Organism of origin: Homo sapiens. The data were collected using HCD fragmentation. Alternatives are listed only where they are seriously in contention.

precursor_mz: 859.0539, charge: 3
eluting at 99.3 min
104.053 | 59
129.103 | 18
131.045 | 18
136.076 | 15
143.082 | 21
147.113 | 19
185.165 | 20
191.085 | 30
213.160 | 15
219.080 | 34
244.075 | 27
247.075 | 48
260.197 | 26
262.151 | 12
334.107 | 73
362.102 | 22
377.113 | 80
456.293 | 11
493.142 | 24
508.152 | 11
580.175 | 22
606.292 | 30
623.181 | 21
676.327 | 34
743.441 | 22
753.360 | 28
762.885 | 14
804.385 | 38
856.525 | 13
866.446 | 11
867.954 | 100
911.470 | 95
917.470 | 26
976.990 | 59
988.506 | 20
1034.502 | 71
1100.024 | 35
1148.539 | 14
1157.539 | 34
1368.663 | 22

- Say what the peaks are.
  y1 = 147.113 | y2 = 260.197 | y5 = 606.292 | y6 = 753.360 | y7 = 866.446 | y11 = 1368.663 | y12^2 = 762.885 | y14^2 = 867.954 | y15^2 = 911.470 | y16^2 = 976.990 | y17^2 = 1034.502 | y18^2 = 1100.024 | y19^2 = 1157.539 | b1 = 131.045 | b3 = 377.113 | b4 = 508.152 | b5 = 623.181 | y1-H2O = 129.103 | y11-NH3^2 = 676.327 | y19-H2O^2 = 1148.539 | b2-H2O = 244.075 | internal-MS-CO = 191.085 | internal-MS = 219.080 | internal-MD = 247.075 | internal-DMS = 334.107 | internal-DMD = 362.102 | internal-MDMD = 493.142 | immonium M = 104.053 | immonium Y = 136.076

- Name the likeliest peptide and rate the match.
  (carb)-SMDMDMSPLRPQNYLFGC(cam)ELK
Confidence: 0.99

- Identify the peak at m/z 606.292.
  The peak at m/z 606.292 belongs to y5, i.e. the last 5 residues (GCELK), charge 1+.